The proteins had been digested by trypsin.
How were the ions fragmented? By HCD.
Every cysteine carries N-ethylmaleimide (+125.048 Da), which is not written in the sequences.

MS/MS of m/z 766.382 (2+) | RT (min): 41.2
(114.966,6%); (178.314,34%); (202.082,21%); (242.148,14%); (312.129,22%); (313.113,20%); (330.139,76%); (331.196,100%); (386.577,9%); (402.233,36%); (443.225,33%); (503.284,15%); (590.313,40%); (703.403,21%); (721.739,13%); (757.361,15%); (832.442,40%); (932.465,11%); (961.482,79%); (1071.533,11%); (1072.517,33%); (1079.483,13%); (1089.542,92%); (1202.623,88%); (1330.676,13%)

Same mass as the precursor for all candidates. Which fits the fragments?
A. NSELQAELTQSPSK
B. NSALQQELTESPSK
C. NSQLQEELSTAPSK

Final answer: C, NSQLQEELSTAPSK. Matching the b and y ions to the spectrum gives 3 for A, 3 for B and 13 for C.

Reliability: 99%
Assigned peaks:
mz,ion
331.196,y3
1089.542,y10
1202.623,y11
961.482,y9
330.139,b3
590.313,y6
832.442,y8
402.233,y4
1072.517,y10-NH3
443.225,b4
312.129,b3-H2O
703.403,y7
202.082,b2
313.113,b3-NH3
503.284,y5
242.148,internal-QL
1330.676,y12
1071.533,y10-H2O